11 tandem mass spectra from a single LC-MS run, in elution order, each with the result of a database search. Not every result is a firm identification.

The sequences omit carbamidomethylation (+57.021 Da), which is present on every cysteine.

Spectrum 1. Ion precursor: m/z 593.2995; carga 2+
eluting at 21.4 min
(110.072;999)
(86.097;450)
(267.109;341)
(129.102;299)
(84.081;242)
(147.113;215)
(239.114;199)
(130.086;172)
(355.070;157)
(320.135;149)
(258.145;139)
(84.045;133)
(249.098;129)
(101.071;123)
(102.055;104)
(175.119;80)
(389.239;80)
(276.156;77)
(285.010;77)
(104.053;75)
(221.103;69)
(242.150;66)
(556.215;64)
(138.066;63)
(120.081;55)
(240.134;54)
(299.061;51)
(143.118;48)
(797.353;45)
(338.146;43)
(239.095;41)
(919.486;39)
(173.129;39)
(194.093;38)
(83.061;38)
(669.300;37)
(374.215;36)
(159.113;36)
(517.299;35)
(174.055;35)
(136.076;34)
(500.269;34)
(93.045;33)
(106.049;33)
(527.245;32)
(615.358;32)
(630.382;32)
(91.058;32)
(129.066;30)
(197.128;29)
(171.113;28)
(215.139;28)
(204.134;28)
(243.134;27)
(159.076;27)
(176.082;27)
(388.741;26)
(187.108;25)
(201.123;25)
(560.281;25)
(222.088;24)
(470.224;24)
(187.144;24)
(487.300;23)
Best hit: HEAW(diox)IQLEK
Conf.: 90%
Peak annotations: 147.113 is y1; 276.156 is y2; 389.239 is y3; 517.299 is y4; 630.382 is y5; 919.486 is y7; 267.109 is b2; 338.146 is b3; 556.215 is b4; 669.300 is b5; 797.353 is b6; 129.102 is y1-H2O; 130.086 is y1-NH3; 258.145 is y2-H2O; 500.269 is y4-NH3; 249.098 is b2-H2O; 320.135 is b3-H2O; 239.114 is a2; 215.139 is int LE-CO; 242.150 is int IQ; 243.134 is int LE; 84.045 is Imm-E-H2O; 84.081 is Imm-K-NH3; 86.097 is Imm-L/I; 101.071 is Imm-Q; 102.055 is Imm-E; 110.072 is Imm-H

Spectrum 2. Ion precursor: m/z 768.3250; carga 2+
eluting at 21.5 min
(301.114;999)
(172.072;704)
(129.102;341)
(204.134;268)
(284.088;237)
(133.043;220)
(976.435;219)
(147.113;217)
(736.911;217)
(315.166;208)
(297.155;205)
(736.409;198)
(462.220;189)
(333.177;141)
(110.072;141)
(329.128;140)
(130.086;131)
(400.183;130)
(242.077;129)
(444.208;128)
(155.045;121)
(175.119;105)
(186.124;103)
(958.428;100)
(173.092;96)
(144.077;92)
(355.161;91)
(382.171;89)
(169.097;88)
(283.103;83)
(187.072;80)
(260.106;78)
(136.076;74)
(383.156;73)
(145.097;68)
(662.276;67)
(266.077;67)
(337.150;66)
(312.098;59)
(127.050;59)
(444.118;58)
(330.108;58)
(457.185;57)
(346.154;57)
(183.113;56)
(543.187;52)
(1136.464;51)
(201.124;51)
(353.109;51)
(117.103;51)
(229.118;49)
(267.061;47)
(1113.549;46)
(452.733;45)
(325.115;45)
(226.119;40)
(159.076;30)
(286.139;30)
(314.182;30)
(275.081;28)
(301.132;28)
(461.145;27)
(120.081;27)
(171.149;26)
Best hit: NGEVCPAQW(diox)EEGK
Conf.: 85%
Peak annotations: 147.113 is y1; 204.134 is y2; 333.177 is y3; 462.220 is y4; 976.435 is y8; 1136.464 is y9; 172.072 is b2; 301.114 is b3; 400.183 is b4; 129.102 is y1-H2O; 130.086 is y1-NH3; 186.124 is y2-H2O; 315.166 is y3-H2O; 444.208 is y4-H2O; 662.276 is y5-H2O; 958.428 is y8-H2O; 155.045 is b2-NH3; 283.103 is b3-H2O; 284.088 is b3-NH3; 382.171 is b4-H2O; 383.156 is b4-NH3; 543.187 is b5-NH3; 144.077 is a2; 159.076 is int GE-CO; 169.097 is int PA; 187.072 is int GE; 201.124 is int EV-CO; 229.118 is int EV; 260.106 is int VC; 286.139 is int GEV; 297.155 is int PAQ; 329.128 is int CPA; 457.185 is int CPAQ; 133.043 is Imm-C(cam)

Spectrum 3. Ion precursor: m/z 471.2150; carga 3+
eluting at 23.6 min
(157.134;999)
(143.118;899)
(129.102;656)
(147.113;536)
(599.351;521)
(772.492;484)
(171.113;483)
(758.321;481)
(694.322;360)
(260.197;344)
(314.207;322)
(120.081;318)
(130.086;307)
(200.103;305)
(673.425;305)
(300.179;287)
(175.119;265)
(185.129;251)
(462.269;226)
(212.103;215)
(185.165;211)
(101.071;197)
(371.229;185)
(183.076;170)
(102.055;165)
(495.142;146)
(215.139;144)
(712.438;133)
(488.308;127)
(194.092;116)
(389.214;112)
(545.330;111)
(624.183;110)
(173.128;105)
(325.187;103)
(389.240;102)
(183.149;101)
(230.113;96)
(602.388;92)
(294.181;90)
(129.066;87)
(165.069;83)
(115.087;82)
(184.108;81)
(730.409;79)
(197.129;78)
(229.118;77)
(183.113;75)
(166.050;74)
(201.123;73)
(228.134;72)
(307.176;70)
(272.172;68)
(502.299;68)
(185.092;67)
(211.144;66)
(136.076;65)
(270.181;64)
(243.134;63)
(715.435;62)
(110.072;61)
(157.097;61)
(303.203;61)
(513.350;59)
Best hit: AQLEEAGATVEIK, carrying an iron(III) ion in place of three protons (+52.911 Da) at an undetermined site
Conf.: 90%
Peak annotations: 147.113 is y1; 260.197 is y2; 389.240 is y3; 488.308 is y4; 200.103 is b2; 495.142 is b4; 624.183 is b5; 129.102 is y1-H2O; 130.086 is y1-NH3; 371.229 is y3-H2O; 183.076 is b2-NH3; 101.071 is Imm-Q; 102.055 is Imm-E

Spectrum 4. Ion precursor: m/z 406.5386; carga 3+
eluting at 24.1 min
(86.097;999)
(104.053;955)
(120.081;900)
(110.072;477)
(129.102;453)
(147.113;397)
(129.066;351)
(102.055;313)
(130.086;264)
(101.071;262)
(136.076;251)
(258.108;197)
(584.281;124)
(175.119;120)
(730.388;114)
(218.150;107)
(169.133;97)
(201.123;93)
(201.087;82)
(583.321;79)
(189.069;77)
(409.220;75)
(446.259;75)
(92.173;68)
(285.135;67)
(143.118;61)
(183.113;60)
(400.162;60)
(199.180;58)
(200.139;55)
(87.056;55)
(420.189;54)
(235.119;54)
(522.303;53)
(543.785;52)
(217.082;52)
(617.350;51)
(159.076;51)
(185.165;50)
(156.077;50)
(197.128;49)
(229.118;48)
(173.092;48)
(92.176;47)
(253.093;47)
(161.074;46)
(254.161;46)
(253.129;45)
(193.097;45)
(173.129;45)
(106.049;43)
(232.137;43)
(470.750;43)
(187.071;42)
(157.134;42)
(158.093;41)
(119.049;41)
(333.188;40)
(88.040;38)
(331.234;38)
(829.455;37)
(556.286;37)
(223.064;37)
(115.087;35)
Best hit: MGAEVFHN(deam)LAK
Conf.: 99%
Peak annotations: 147.113 is y1; 218.150 is y2; 331.234 is y3; 446.259 is y4; 583.321 is y5; 730.388 is y6; 829.455 is y7; 543.785 is y10^2; 189.069 is b2; 129.102 is y1-H2O; 130.086 is y1-NH3; 200.139 is y2-H2O; 201.123 is y2-NH3; 470.750 is y8-H2O^2; 161.074 is a2; 101.071 is int GA-CO; 129.066 is int GA; 173.092 is int AE-CO; 201.087 is int AE; 229.118 is int EV; 253.093 is int HN(deam); 258.108 is int GAE; 285.135 is int FH; 400.162 is int FHN(deam); 86.097 is Imm-L/I; 102.055 is Imm-E; 104.053 is Imm-M; 110.072 is Imm-H; 120.081 is Imm-F

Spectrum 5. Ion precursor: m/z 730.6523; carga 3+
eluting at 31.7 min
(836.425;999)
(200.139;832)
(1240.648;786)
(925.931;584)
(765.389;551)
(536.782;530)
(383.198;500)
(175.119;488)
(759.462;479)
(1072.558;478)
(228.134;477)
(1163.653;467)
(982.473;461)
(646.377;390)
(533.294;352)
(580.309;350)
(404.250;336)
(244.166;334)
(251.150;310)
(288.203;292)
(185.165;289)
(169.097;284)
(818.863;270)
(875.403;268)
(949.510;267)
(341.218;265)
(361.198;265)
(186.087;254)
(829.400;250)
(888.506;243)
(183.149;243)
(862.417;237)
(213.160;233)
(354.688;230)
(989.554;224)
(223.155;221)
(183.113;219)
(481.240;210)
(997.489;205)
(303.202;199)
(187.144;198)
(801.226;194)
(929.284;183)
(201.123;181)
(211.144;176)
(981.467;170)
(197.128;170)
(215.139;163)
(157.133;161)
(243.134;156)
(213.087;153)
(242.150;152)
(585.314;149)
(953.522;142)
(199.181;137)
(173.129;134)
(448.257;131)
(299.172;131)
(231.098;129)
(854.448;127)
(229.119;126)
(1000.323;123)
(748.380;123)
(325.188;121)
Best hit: AAPSYEEQANSTELLETGVK plus an iron(III) ion in place of three protons (+52.911 Da), site not determined
Conf.: 40%
Peak annotations: 303.202 is y3; 404.250 is y4; 533.294 is y5; 646.377 is y6; 759.462 is y7; 888.506 is y8; 989.554 is y9; 801.226 is b7; 929.284 is b8; 1000.323 is b9

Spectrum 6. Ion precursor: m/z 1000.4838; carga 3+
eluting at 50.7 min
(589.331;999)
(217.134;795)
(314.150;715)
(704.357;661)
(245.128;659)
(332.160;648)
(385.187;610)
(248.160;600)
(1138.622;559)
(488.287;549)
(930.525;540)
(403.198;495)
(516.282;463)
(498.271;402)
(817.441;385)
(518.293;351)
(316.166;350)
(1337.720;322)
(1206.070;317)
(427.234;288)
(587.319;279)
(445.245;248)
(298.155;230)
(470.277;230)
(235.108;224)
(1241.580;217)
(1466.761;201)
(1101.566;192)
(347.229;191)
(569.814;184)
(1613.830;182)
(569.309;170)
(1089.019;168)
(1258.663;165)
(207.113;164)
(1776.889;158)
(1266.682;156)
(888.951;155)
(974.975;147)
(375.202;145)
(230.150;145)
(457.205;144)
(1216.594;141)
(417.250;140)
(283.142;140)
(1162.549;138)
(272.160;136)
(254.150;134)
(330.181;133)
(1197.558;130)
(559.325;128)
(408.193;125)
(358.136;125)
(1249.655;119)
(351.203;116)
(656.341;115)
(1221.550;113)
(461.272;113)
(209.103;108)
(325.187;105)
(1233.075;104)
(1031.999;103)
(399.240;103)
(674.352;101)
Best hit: APFSLASFNNGDYFEAQHALIDAGNVTK at M+2
Conf.: 99%
Peak annotations: 248.160 is y2; 347.229 is y3; 461.272 is y4; 518.293 is y5; 589.331 is y6; 704.357 is y7; 817.441 is y8; 930.525 is y9; 1138.622 is y11; 569.814 is y11^2; 1266.682 is y12; 1337.720 is y13; 1466.761 is y14; 1613.830 is y15; 1776.889 is y16; 888.951 is y16^2; 974.975 is y18^2; 1031.999 is y19^2; 1089.019 is y20^2; 1162.549 is y21^2; 1206.070 is y22^2; 1241.580 is y23^2; 316.166 is b3; 403.198 is b4; 516.282 is b5; 587.319 is b6; 674.352 is b7; 1221.550 is b12; 230.150 is y2-H2O; 1249.655 is y12-NH3; 1197.558 is y22-NH3^2; 1233.075 is y23-NH3^2; 298.155 is b3-H2O; 385.187 is b4-H2O; 498.271 is b5-H2O; 569.309 is b6-H2O; 656.341 is b7-H2O; 375.202 is a4; 488.287 is a5; 559.325 is a6; 207.113 is int FS-CO; 209.103 is int HA; 217.134 is int PF-CO; 235.108 is int FS; 245.128 is int PF; 254.150 is int SLA-H2O; 272.160 is int SLA; 314.150 is int PFS-H2O; 332.160 is int PFS; 358.136 is int DAGN; 445.245 is int PFSL

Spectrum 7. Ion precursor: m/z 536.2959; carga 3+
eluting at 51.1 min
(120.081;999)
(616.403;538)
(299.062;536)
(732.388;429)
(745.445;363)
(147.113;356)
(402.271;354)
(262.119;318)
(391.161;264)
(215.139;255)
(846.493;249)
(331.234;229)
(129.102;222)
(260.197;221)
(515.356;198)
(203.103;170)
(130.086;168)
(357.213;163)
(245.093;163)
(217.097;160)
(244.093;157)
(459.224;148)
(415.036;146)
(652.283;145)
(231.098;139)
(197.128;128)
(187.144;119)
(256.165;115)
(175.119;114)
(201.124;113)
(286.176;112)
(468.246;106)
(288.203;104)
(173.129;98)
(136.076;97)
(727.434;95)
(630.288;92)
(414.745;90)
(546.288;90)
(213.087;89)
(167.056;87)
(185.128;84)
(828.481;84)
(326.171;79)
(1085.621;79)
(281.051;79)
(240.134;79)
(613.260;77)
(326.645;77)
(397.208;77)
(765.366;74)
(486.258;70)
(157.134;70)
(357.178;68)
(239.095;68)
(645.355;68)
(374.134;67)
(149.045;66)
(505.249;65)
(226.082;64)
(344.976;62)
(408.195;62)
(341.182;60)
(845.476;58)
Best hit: FNQ(deam)IGSLTETLAAIK
Conf.: 98%
Peak annotations: 147.113 is y1; 260.197 is y2; 331.234 is y3; 402.271 is y4; 515.356 is y5; 616.403 is y6; 745.445 is y7; 846.493 is y8; 262.119 is b2; 391.161 is b3; 129.102 is y1-H2O; 130.086 is y1-NH3; 727.434 is y7-H2O; 828.481 is y8-H2O; 414.745 is y8-H2O^2; 1085.621 is y11-H2O; 245.093 is b2-NH3; 374.134 is b3-NH3; 630.288 is b6-H2O; 157.134 is int LA-CO; 173.129 is int SL-CO; 185.128 is int LA; 187.144 is int LT-CO; 197.128 is int LT-H2O; 201.124 is int SL; 203.103 is int TE-CO; 213.087 is int TE-H2O; 215.139 is int LT; 231.098 is int TE; 244.093 is int NQ(deam); 256.165 is int LAA; 286.176 is int TLA; 357.178 is int NQ(deam)I; 357.213 is int TLAA; 120.081 is Imm-F

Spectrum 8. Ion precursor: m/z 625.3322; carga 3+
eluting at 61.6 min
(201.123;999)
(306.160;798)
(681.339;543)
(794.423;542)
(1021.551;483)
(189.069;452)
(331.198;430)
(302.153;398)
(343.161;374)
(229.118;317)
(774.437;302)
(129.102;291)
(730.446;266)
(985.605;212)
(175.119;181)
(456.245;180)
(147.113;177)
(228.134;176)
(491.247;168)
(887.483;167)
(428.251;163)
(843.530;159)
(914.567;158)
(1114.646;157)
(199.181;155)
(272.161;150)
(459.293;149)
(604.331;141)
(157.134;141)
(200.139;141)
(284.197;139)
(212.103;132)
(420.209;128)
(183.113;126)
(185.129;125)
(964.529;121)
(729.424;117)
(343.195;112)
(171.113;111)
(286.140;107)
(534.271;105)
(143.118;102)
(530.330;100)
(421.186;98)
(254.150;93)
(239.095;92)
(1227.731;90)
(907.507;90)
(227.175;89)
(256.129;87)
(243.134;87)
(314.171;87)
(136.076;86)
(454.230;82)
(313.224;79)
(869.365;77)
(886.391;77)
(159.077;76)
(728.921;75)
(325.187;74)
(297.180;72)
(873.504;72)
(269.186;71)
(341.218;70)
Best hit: VGDNDNLSALVGILASADK at M+2
Conf.: 90%
Peak annotations: 147.113 is y1; 420.209 is y4; 491.247 is y5; 604.331 is y6; 774.437 is y8; 873.504 is y9; 886.391 is b9; 428.251 is y9-H2O^2; 869.365 is b9-NH3; 129.102 is a2

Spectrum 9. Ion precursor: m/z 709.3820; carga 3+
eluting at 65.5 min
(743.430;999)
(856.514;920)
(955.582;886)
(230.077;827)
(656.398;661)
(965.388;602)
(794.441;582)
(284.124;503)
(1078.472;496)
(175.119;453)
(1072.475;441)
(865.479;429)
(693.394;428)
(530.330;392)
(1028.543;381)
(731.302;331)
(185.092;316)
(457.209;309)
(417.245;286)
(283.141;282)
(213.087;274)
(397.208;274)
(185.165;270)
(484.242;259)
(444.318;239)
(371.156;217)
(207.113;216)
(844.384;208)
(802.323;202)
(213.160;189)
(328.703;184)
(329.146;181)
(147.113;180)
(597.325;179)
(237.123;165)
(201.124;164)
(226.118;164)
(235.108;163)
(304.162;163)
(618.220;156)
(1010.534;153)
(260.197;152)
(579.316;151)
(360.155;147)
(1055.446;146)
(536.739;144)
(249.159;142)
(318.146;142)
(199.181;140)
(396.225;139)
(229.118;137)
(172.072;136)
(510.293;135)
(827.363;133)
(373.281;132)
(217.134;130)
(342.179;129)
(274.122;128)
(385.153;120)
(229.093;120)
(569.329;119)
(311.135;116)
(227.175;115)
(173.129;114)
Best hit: NN(deam)VECIIGNGVVLSPDALLK
Conf.: 45%
Other candidates: N(deam)NVECIIGNGVVLSPDALLK - 45%
The peaks do not settle the modification site.
Peak annotations, assuming the first: 147.113 is y1; 260.197 is y2; 373.281 is y3; 444.318 is y4; 656.398 is y6; 328.703 is y6^2; 743.430 is y7; 856.514 is y8; 955.582 is y9; 230.077 is b2; 329.146 is b3; 618.220 is b5; 731.302 is b6; 844.384 is b7; 1072.475 is b10; 311.135 is b3-H2O; 827.363 is b7-NH3; 1055.446 is b10-NH3; 229.093 is int GNG; 284.124 is int PDA; 342.179 is int IGNG; 371.156 is int SPDA; 397.208 is int PDAL; 510.293 is int PDALL

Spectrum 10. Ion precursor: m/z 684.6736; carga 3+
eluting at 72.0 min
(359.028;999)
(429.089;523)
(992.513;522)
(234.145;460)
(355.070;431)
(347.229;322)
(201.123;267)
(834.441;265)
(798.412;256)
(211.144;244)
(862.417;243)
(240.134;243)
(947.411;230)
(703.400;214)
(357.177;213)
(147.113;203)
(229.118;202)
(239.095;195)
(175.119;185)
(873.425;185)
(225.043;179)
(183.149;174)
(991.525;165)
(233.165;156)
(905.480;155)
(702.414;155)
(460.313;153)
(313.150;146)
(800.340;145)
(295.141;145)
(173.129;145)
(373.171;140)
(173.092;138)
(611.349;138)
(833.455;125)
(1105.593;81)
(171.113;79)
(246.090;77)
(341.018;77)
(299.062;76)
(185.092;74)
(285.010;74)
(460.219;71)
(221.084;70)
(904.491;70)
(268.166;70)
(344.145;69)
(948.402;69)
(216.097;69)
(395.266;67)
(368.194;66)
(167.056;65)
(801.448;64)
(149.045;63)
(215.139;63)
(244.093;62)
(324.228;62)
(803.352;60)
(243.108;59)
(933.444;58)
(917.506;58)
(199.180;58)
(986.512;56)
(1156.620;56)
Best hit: GSLDDPSQFLSAMN(deam)QLLSK
Conf.: 60%
Other candidates: GSLDDPSQFLSAMNQ(deam)LLSK - 30%
The peaks do not settle the modification site.
Peak annotations, assuming the first: 147.113 is y1; 234.145 is y2; 347.229 is y3; 460.313 is y4; 703.400 is y6; 834.441 is y7; 905.480 is y8; 992.513 is y9; 1105.593 is y10; 373.171 is b4; 800.340 is b8; 947.411 is b9; 240.134 is b3-H2O; 295.141 is int PSQ-H2O; 313.150 is int PSQ; 344.145 is int LDD; 357.177 is int N(deam)QL; 460.219 is int PSQF

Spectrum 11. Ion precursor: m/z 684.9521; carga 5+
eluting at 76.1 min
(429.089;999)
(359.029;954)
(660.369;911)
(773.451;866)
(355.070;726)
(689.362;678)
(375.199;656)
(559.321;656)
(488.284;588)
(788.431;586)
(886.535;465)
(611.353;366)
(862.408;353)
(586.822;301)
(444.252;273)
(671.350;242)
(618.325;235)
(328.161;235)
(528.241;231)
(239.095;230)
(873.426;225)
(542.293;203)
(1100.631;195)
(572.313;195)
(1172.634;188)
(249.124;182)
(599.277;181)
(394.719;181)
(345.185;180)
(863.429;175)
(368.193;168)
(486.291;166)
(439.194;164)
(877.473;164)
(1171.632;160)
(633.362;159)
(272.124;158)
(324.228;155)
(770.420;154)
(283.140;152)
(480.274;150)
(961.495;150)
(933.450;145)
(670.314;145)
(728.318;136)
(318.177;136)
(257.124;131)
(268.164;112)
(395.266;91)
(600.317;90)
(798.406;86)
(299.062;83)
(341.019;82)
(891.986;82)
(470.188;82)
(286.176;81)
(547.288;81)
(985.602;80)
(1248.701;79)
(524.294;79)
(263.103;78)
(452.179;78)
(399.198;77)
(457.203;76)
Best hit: FGVTAAAAVVAGGAAAEAAEEQTEFDVILTAIGGNK at M+1
Conf.: 80%
Other candidates: FGVTAAAAVVAGGAAAEAAEEQ(deam)TEFDVILTAIGGNK - 5%
Either deamidation, or the instrument picked a heavier isotope.
Peak annotations, assuming the first: 318.177 is y3; 375.199 is y4; 488.284 is y5; 559.321 is y6; 660.369 is y7; 773.451 is y8; 886.535 is y9; 985.602 is y10; 1100.631 is y11; 547.288 is b6; 618.325 is b7; 689.362 is b8; 788.431 is b9; 542.293 is y6-NH3; 600.317 is b7-H2O; 671.350 is b8-H2O; 770.420 is b9-H2O; 257.124 is int AGGA; 263.103 is int FD; 268.164 is int LTA-H2O; 272.124 is int AAE; 286.176 is int LTA

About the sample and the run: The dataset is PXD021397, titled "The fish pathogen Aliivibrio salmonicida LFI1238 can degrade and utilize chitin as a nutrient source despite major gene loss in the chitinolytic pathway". The sample was sourced from Aliivibrio salmonicida LFI1238. The sample: strain: LFI1238; medium: minimal medium with 1% beta-chitin as sole carbon source; time: mid-exponential phase. The proteins had been digested by trypsin. Data were collected with HCD fragmentation on Q Exactive.